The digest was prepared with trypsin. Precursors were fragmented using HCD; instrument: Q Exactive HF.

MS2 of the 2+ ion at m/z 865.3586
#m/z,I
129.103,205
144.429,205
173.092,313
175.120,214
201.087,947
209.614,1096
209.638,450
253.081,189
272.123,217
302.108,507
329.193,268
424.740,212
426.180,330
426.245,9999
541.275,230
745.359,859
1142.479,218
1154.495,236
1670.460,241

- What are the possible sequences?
  1) AEANDSSM[+15.9949]YGFDPPGR (confidence 0.99)

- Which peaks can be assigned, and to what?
  173.092 [a2] | 175.120 [y1] | 201.087 [b2] | 272.123 [b3] | 329.193 [y3] | 426.245 [y4] | 541.275 [y5] | 745.359 [y7] | 1142.479 [y10]

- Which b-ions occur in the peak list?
  b2 and b3.